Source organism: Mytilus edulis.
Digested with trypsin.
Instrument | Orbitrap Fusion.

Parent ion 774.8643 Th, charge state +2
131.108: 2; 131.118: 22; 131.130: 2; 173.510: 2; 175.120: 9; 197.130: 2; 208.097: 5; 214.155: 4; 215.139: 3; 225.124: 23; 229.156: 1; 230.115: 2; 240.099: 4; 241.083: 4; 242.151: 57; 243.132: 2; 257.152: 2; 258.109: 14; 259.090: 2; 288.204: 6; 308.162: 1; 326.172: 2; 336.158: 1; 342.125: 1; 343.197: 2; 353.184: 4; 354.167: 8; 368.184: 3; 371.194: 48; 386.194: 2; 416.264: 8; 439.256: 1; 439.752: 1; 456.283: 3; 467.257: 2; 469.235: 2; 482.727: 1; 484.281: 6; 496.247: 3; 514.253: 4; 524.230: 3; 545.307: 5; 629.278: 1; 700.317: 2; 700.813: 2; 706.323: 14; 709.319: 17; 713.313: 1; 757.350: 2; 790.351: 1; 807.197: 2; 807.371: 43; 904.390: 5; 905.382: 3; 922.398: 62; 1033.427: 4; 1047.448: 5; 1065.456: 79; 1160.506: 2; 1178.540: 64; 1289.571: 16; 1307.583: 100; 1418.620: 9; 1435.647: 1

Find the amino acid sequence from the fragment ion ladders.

Charge 2+ and m/z 774.8643 put the neutral mass of the precursor at 1547.714 Da.

The y ladder begins at 19.018 (water plus a proton) and is read from the C-terminus:
y1 175.120: +156.102 = R
y2 288.204: +113.084 = L/I
y3 416.264: +128.060 = Q
y4 545.307: +129.043 = E
y5 706.323: +161.016 = C(+58.01)
y6 807.371: +101.048 = T
y7 922.398: +115.027 = D
y8 1065.456: +143.058 = E(+14.02)
y9 1178.540: +113.084 = L/I
y10 1307.583: +129.043 = E
y11 1435.647: +128.064 = Q
The last y ion falls 113.07 short of MH+, which corresponds to L/I

b-ion ladder, read starting at the N-terminus, from a single proton (1.007):
b2 242.151: +241.144 = a gap consistent with L/I + Q
b3 371.194: +129.043 = E
b4 484.281: +113.087 = L/I

The match is IQELE[Methyl]DTC[Carboxymethyl]EQLR (calculated mass 1547.714 Da). The mass differences alone cannot distinguish L from I.

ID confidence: 90%
Fragment annotation:
- y1, 175.120
- a2, 214.155
- b2-NH3, 225.124
- int(LE[Methyl]-CO), 229.156
- int(QE-CO), 230.115
- int(QE-H2O), 240.099
- b2, 242.151
- int(LE[Methyl]), 257.152
- int(QE), 258.109
- y2, 288.204
- a3, 343.197
- b3-H2O, 353.184
- b3-NH3, 354.167
- int(ELE[Methyl]-H2O), 368.184
- b3, 371.194
- int(ELE[Methyl]), 386.194
- y3, 416.264
- a4, 456.283
- b4-NH3, 467.257
- b4, 484.281
- int(QELE[Methyl]), 514.253
- y8-H2O++, 524.230
- y4, 545.307
- y5, 706.323
- y11-H2O++, 709.319
- y6-NH3, 790.351
- y6, 807.371
- y7-H2O, 904.390
- y7, 922.398
- y8-H2O, 1047.448
- y8, 1065.456
- y9, 1178.540
- y10-H2O, 1289.571
- y10, 1307.583
- y11-NH3, 1418.620
- y11, 1435.647